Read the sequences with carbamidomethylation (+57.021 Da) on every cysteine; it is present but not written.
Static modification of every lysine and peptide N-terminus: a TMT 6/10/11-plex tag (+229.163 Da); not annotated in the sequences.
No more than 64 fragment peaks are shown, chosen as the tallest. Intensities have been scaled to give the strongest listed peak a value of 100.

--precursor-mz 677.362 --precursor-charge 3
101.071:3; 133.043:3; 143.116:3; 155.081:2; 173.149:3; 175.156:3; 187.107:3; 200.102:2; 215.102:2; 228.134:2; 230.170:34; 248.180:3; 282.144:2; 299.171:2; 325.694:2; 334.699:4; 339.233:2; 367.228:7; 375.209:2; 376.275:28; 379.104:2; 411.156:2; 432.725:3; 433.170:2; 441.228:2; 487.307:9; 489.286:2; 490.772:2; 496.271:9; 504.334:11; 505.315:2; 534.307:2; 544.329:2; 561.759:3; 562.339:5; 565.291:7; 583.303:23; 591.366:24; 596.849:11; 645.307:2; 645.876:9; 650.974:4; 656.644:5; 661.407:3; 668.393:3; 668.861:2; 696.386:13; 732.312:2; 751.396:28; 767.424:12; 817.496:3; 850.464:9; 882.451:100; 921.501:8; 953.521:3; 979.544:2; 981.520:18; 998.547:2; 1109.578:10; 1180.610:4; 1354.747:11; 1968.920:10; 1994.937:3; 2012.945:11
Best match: HESLADVQAVCSQK [0.99]
Modifications: only the fixed ones
Chemical formula: C80[13C]8H146N22[15N]2O28S
Calculated monoisotopic mass: 2029.0668 Da
Matched intensity: 75%
Bond coverage: 13 of 13
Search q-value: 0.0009
Protein match: Ribonuclease pancreatic (RNASE1, P61823)
Location: 74-87
Organism: Bos taurus
Measured neutral mass: 2029.064 Da
Peptide ends: one end was not made by the enzyme
Residues the ladder does not order: none
Peak identities:
b(6)	882.45
cleaved tag	230.17
y(4)	751.40
y(1)	376.28
y(3)	591.37
b(3)	583.30
b(7)	981.52
b(4)	696.39
b(5)	767.42
y(2)	504.33
b(8)	1109.58
y(5)	850.46
y(2)-NH3	487.31
b(2)	496.27
y(6)	921.50
b(3)-H2O	565.29
b(1)	367.23
b(9)	1180.61
internal DV-CO	187.11
imm(C(cam))	133.04
a(7)	953.52
imm(Q)	101.07
a(4)	668.39
b(6)-H2O 2+	432.73
internal VQ	228.13
internal VQA	299.17
a(1)	339.23
internal QA	200.10
internal DV	215.10
b(5)-H2O 2+	375.21

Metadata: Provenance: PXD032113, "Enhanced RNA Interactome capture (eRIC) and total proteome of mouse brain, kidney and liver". This sample is of Mus musculus origin. Sample conditions: strain: C57BL/6J; genotype: wild type. Digest: trypsin. Instrument for these spectra: Orbitrap Fusion Lumos.